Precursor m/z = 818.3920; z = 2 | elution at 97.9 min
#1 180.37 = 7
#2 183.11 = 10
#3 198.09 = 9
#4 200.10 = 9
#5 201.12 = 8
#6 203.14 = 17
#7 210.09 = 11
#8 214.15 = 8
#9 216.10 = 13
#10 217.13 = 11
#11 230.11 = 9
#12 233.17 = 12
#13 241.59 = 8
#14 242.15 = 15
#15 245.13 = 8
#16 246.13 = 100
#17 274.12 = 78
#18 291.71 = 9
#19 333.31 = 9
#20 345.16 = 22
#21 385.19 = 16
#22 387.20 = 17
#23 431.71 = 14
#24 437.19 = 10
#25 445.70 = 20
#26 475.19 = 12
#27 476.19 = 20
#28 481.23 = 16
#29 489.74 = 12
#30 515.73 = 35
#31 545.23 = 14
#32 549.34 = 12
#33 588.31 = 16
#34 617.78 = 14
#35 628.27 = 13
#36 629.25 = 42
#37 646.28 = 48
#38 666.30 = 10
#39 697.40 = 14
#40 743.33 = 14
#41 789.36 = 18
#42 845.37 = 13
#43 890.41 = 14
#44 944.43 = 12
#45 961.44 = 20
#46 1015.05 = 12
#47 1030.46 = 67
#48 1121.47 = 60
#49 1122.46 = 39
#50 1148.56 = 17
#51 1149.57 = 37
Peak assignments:
  1121.47 b12
  646.28 b8
  629.25 b8-NH3
  345.16 int(AC(cam)I)
  961.44 b11
  476.19 int(PFAC(cam))
  203.14 y2
  242.15 y3-H2O
  890.41 b10
  743.33 b9
  216.10 int(AGS)
  628.27 b8-H2O
  198.09 int(AGS-H2O)
  200.10 int(AAG)
  230.11 b3
Possible peptides:
* TAGSSGANPFAC(cam)IAAGIA: 90%
Calculated monoisotopic mass: 1634.7723 Da; Stretches of unproven order: T1-G3, S4-N8, I13-G16, I17-A18

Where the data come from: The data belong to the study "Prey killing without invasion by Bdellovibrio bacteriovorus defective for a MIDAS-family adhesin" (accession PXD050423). The sample: organism: Escherichia coli prey with Bdellovibrio bacteriovorus predator; strain: B. bacteriovorus HD100 Δbd0875 on E. coli S17-1; material: empty bdelloplasts enriched by Percoll gradient; genotype: predator deletion of bd0875 (MIDAS adhesin). Enzymatic digestion was performed using trypsin. The instrument was Q Exactive, and the fragmentation method was HCD.